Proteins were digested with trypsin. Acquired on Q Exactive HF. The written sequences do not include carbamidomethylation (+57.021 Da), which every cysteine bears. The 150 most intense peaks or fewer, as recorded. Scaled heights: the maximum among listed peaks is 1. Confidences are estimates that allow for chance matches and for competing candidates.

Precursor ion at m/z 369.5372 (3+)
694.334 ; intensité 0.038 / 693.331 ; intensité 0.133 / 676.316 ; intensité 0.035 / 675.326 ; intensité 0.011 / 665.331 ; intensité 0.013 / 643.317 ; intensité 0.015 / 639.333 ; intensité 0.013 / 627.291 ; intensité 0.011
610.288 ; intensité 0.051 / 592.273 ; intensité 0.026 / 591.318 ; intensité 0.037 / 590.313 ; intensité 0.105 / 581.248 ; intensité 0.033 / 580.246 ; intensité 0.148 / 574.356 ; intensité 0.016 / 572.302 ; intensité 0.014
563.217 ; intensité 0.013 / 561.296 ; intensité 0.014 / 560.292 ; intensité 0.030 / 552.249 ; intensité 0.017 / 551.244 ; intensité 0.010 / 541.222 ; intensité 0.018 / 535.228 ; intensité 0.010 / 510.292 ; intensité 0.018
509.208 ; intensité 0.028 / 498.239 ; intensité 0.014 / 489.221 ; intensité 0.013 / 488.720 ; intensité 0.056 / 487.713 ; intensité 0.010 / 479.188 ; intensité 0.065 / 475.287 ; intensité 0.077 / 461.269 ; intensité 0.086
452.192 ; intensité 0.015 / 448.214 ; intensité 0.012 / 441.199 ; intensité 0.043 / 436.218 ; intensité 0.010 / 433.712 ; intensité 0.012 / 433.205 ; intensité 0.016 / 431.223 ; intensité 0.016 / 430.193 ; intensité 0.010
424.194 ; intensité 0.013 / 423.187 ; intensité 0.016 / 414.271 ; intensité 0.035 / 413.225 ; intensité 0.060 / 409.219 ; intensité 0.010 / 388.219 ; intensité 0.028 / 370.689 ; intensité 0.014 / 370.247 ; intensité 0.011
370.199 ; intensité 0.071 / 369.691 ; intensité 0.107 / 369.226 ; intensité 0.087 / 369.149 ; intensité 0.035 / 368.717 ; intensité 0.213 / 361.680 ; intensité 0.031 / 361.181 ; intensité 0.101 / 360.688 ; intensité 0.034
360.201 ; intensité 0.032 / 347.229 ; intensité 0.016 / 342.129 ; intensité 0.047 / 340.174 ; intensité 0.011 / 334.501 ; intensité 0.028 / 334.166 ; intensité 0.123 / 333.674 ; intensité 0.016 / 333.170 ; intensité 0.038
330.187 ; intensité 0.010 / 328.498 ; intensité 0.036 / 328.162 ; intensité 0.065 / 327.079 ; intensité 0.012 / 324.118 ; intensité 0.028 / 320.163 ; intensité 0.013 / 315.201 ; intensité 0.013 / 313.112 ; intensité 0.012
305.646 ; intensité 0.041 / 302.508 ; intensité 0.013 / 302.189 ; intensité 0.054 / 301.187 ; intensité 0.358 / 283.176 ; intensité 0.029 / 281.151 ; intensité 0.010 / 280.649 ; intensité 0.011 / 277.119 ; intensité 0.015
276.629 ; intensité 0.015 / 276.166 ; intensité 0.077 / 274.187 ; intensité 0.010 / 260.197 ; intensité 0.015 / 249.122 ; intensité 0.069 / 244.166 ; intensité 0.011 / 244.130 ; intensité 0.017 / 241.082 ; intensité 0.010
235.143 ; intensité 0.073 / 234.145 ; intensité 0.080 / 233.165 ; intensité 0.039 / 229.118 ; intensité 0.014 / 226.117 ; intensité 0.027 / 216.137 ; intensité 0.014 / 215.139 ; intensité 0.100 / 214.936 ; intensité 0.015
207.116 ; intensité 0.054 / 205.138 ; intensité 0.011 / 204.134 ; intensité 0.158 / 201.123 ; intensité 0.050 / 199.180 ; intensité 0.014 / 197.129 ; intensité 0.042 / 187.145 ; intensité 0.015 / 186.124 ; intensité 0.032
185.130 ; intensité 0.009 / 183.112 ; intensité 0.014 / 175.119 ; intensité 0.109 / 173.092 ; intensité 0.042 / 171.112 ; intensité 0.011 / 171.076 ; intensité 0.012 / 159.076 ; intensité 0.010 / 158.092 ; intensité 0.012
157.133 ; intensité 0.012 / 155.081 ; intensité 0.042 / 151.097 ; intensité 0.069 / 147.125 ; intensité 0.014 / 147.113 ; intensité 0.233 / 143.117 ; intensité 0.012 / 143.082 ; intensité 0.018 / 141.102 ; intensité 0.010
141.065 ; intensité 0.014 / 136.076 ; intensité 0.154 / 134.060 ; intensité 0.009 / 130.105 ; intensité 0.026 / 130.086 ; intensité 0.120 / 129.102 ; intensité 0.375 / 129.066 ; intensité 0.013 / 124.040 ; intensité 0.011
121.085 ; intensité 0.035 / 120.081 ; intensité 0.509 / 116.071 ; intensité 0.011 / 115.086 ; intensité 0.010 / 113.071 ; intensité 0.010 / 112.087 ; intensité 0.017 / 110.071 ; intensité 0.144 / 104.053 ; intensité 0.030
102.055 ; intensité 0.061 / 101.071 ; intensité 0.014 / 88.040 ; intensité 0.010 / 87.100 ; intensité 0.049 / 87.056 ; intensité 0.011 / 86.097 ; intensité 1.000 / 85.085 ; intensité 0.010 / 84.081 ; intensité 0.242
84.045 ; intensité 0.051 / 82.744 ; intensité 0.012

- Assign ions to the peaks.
  147.113 [y1]; 204.134 [y2]; 301.187 [y3]; 151.097 [y3++]; 414.271 [y4]; 452.192 [b4]; 509.208 [b5]; 580.246 [b6]; 693.331 [b7]; 129.102 [y1-H2O]; 130.086 [y1-NH3]; 186.124 [y2-H2O]; 283.176 [y3-H2O]; 563.217 [b6-NH3]; 675.326 [b7-H2O]; 158.092 [a2]; 424.194 [a4]; 552.249 [a6]; 665.331 [a7]; 84.045 [Imm-E-H2O]; 84.081 [Imm-K-NH3]; 86.097 [Imm-L/I]; 87.056 [Imm-N]; 102.055 [Imm-E]; 110.071 [Imm-H]; 85.085 [Imm-K-NH3 M+1]; 87.100 [Imm-L/I M+1]; 130.105 [y1-H2O M+1]; 205.138 [y2 M+1]; 302.189 [y3 M+1]; 581.248 [b6 M+1]; 694.334 [b7 M+1]

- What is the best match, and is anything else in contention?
    ANHEGALIPGK - confident

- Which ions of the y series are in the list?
  y1, y2, y3 and y4.

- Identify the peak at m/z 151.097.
  The ion y3++ accounts for m/z 151.097: the last 3 residues (PGK), charge 2+.